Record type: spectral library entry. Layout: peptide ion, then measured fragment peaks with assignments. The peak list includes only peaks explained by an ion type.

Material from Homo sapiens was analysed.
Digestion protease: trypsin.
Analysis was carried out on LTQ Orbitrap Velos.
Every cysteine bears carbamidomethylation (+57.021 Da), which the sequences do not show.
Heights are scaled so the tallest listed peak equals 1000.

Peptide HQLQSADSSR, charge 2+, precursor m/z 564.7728
Masse 110.072 Int. 1000 (imm H);
Masse 349.182 Int. 310 (y3);
Masse 863.419 Int. 262 (y8);
Masse 175.119 Int. 247 (y1);
Masse 266.124 Int. 234 (b2);
Masse 249.098 Int. 179 (b2-NH3);
Masse 991.478 Int. 140 (y9);
Masse 750.332 Int. 119 (y7);
Masse 361.197 Int. 115 (b3-H2O);
Masse 622.278 Int. 115 (y6);
Masse 158.092 Int. 107 (y1-NH3);
Masse 112.087 Int. 46 (imm R-NH3);
Masse 101.071 Int. 45 (imm Q);
Masse 242.149 Int. 43 (QL internal);
Masse 86.097 Int. 41 (imm L/I);
Masse 248.115 Int. 37 (b2-H2O);
Masse 84.045 Int. 37 (imm Q-NH3)
Reliability: confident

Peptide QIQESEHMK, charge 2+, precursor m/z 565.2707
Masse 110.072 Int. 1000 (imm H);
Masse 101.071 Int. 696 (a1);
Masse 214.155 Int. 610 (a2);
Masse 84.045 Int. 605 (imm E-H2O);
Masse 86.097 Int. 598 (imm L/I);
Masse 84.081 Int. 470 (imm K-NH3);
Masse 147.113 Int. 411 (y1);
Masse 129.102 Int. 396 (y1-H2O);
Masse 415.211 Int. 339 (y3);
Masse 130.086 Int. 317 (y1-NH3);
Masse 278.152 Int. 278 (y2);
Masse 871.357 Int. 273 (y7-NH3);
Masse 224.139 Int. 266 (b2-H2O);
Masse 631.288 Int. 255 (y5);
Masse 102.055 Int. 248 (imm E);
Masse 760.329 Int. 212 (y6);
Masse 354.142 Int. 198 (SEH internal);
Masse 436.183 Int. 194 (y7-NH3(2+));
Masse 269.107 Int. 184 (HM internal);
Masse 888.385 Int. 174 (y7);
Masse 225.123 Int. 173 (b2-NH3);
Masse 353.182 Int. 155 (b3-NH3)
Reliability: confident

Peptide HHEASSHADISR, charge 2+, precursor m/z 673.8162
Masse 110.072 Int. 1000 (imm H);
Masse 275.124 Int. 416 (b2);
Masse 1072.500 Int. 386 (y10);
Masse 943.458 Int. 315 (y9);
Masse 375.234 Int. 275 (y3);
Masse 386.157 Int. 208 (b3-H2O);
Masse 175.119 Int. 167 (y1);
Masse 267.108 Int. 166 (HE internal);
Masse 605.283 Int. 161 (y11(2+));
Masse 247.130 Int. 122 (a2);
Masse 239.114 Int. 109 (HE-CO internal);
Masse 872.417 Int. 104 (y8);
Masse 1054.489 Int. 80 (y10-H2O);
Masse 785.385 Int. 71 (y7);
Masse 320.135 Int. 66 (HEA-H2O internal);
Masse 1209.559 Int. 60 (y11);
Masse 249.098 Int. 59 (HE-H2O internal);
Masse 262.150 Int. 51 (y2);
Masse 561.301 Int. 47 (y5);
Masse 490.261 Int. 41 (y4);
Masse 486.699 Int. 36 (b9(2+));
Masse 158.092 Int. 30 (y1-NH3);
Masse 338.146 Int. 28 (HEA internal);
Masse 245.124 Int. 27 (y2-NH3);
Masse 324.130 Int. 26 (HAD internal)
Reliability: confident